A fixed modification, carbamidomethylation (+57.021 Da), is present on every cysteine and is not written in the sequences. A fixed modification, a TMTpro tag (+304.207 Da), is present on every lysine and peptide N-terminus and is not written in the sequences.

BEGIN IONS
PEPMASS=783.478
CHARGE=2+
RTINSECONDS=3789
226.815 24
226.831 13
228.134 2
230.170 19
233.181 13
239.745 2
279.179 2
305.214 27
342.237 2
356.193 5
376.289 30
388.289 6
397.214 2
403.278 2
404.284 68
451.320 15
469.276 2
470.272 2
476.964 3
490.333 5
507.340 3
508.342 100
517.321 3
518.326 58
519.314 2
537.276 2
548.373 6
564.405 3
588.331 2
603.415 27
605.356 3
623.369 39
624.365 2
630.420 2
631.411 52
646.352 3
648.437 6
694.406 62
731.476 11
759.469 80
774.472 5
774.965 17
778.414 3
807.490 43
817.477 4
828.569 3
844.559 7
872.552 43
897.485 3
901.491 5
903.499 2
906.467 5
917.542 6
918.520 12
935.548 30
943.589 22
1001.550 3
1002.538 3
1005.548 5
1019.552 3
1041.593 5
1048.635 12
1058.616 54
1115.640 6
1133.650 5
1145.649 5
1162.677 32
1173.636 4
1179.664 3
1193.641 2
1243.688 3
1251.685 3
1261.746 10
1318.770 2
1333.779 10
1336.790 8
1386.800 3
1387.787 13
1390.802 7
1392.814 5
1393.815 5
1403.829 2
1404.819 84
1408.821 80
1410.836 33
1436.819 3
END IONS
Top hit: VNIQIADGK, probability 0.99
Formula: C57[13C]14H122N14[15N]4O20; Matched intensity: 66%; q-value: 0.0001
Peak identities: y1 451.320, y2 508.342, y3 623.369, y4 694.406, y5 807.490, y6 935.548, y7 1048.635, y8 1162.677, b1 404.284, b2 518.326, b3 631.411, b4 759.469, b5 872.552, b6 943.589, b7 1058.616, b8 1115.640, y3-H2O 605.356, y6-H2O 917.542, y6-NH3 918.520, y8-NH3 1145.649, b7-NH3 1041.593, a1 376.289, a2 490.333, a3 603.415, a4 731.476, a5 844.559, prec-H2O 2+ 774.472, prec-NH3 2+ 774.965, internal-NI 228.134, internal-NIQ 356.193, internal-NIQI 469.276, intact tag 305.214

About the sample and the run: The enzyme used for digestion was trypsin. The instrument used was Orbitrap Fusion Lumos.